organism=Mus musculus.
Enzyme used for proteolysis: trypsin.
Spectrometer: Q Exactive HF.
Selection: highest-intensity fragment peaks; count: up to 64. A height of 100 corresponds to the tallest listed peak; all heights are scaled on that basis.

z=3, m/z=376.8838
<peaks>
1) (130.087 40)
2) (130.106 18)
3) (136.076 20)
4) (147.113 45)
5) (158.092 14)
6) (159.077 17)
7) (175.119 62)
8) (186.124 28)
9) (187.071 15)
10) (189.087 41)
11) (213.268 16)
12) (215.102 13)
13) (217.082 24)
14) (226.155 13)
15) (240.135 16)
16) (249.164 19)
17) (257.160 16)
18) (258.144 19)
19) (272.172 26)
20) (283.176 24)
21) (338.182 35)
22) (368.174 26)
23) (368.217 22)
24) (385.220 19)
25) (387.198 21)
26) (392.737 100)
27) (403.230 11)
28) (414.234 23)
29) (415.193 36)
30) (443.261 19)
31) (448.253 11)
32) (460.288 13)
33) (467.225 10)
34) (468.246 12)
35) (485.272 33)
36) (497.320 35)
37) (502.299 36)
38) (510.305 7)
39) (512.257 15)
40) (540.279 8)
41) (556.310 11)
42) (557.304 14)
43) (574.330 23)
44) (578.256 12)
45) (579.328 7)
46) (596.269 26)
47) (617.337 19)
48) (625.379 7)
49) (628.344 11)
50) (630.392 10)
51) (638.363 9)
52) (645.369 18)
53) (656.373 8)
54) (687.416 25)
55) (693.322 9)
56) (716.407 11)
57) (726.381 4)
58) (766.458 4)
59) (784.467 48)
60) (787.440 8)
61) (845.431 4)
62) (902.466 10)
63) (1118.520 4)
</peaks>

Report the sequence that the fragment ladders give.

The precursor has m/z 376.8838 and charge 3+, which gives a neutral mass of 1127.630 Da.

Stepping through the y ions from the C-terminus, beginning from water plus a proton (19.018):
y1 147.113: +128.095 = K
y3 403.230: +256.117 = perhaps Q + Q
y4 502.299: +99.069 = V
y5 630.392: +128.093 = K
y6 687.416: +57.024 = G
y7 784.467: +97.051 = P
Step from the final y ion to the whole peptide (MH+): 344.17 = a gap, not read here

Sequence with mass gaps: {344.17}PGKV{256.117}K.

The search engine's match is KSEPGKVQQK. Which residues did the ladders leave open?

344.17 Da is KSE, whose residues add up to 344.170.
256.117 Da is QQ, whose residues add up to 256.117.
Whole peptide: calculated 1127.630 Da, measured 1127.630.

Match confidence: 99%
Fragment matches:
- 130.087: y1-NH3
- 147.113: y1
- 257.160: y2-H2O
- 258.144: y2-NH3
- 283.176: int PGK
- 385.220: y3-H2O
- 392.737: y7^2
- 403.230: y3
- 448.253: y8-H2O^2
- 485.272: y4-NH3
- 502.299: y4
- 510.305: int PGKVQ
- 630.392: y5
- 638.363: int PGKVQQ
- 687.416: y6
- 784.467: y7